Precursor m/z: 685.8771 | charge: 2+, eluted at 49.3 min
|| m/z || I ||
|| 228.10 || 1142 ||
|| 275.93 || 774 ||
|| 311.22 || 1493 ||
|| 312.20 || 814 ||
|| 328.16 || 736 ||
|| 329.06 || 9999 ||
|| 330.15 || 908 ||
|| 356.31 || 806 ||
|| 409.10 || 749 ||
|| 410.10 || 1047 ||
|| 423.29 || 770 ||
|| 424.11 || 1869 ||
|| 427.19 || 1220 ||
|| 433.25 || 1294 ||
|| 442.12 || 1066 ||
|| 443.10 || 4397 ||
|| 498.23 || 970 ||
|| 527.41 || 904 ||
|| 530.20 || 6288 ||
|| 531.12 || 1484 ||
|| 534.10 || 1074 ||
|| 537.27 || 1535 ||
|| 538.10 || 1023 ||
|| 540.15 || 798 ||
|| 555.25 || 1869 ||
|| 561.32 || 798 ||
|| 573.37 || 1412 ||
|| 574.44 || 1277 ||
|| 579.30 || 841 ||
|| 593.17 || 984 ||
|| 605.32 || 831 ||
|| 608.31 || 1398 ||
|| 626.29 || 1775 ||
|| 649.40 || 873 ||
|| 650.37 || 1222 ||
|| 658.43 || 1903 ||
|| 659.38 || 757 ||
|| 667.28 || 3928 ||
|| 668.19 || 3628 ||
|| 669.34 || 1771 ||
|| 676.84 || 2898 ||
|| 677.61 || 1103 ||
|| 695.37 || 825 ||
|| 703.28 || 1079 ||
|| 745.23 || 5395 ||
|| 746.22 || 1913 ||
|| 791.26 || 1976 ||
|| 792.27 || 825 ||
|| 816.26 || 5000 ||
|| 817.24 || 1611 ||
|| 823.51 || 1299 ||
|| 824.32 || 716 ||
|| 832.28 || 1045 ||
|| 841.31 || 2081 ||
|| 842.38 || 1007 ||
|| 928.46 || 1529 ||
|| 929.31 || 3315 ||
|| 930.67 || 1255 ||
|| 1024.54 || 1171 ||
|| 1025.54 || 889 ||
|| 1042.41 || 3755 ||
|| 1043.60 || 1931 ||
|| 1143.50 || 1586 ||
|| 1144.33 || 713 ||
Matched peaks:
mz,ion
443.10,y4
530.20,y5 +S
745.23,y7 +SQ
816.26,y8 +A
409.10,y8^2+
929.31,y9 +L
1042.41,y10 +L
1143.50,y11 +T
228.10,b2 +VQ
442.12,b4 +TL
555.25,b5 +L
626.29,b6 +A
841.31,b8 +SQ
928.46,b9 +S
424.11,b4-18
537.27,b5-18
608.31,b6-18
695.37,b7-18
329.06,y3 or b3
676.84,p-18^2+
531.12,y5 isotope
746.22,y7 isotope
817.24,y8 isotope
842.38,b8 isotope
1043.60,y10 isotope
1144.33,y11 isotope
Peptide call: VQTLLASQSNPGR
Reliability: confident, 99%
Modifications: none | Elemental formula: C57H99N19O20 | Theoretical neutral mass: 1369.7314 Da | Error: +6.0 ppm | From protein: L-2-hydroxyglutarate dehydrogenase (lhgD, P37339) | Protein positions: 393-405 | Species: Escherichia coli | Stretches of unproven order: V1-Q2, S7-Q8, N10-R13

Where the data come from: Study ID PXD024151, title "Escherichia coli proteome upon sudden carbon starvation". Biological source: Escherichia coli. Sample details: material: cells. Digestion of the proteins employed trypsin. The mass spectrometer used was LTQ Orbitrap Elite, with CID as the fragmentation method. Fragment tolerance: 0.5 m/z.